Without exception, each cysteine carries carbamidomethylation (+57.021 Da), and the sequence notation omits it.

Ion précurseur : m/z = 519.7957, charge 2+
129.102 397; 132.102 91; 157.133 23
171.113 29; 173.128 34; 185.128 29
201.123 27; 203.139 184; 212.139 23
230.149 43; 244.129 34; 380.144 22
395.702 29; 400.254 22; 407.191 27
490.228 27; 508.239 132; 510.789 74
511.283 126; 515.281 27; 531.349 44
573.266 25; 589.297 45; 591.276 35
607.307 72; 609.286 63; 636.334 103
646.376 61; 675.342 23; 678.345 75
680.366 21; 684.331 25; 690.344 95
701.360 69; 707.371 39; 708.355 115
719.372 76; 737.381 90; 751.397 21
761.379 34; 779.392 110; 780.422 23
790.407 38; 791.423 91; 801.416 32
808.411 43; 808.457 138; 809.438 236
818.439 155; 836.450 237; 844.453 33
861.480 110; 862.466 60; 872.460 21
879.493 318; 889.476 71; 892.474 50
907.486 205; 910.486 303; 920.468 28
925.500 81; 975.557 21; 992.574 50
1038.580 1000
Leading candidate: KTYDKTVAL, high, 99%
Modifications: none
Precursor mass error: +1.1 ppm
Measured neutral mass: 1037.577 Da
Assigned peaks: 1038.580 is parent; 879.493 is a8; 910.486 is y8; 836.450 is b7; 809.438 is y7; 907.486 is b8; 203.139 is y2; 818.439 is b7-H2O; 808.457 is a7; 508.239 is b4; 511.283 is parent-NH3++; 636.334 is b5; 132.102 is y1; 791.423 is y7-H2O; 737.381 is b6; 719.372 is b6-H2O; 510.789 is parent-H2O++; 889.476 is b8-H2O; 646.376 is y6; 892.474 is y8-H2O; 531.349 is y5; 230.149 is b2; 173.128 is internal TV-CO; 244.129 is internal DK; 185.128 is y2-H2O; 171.113 is internal VA; 407.191 is internal YDK; 201.123 is internal TV; 490.228 is b4-H2O; 212.139 is b2-H2O; 380.144 is internal TYD; 400.254 is internal KTVA

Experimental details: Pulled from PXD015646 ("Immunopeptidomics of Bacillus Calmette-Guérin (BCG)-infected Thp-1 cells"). Experimental condition: organism: Homo sapiens infected with Mycobacterium bovis BCG; strain: THP-1; material: macrophage-like cells (PMA-differentiated); treatment: infection with BCG-GFP; extract: HLA class I-bound peptides (W6/32 immunoprecipitation); fraction: pooled even HPLC fractions. Digestion protocol: none (no protease). These spectra were measured on Orbitrap Fusion Lumos.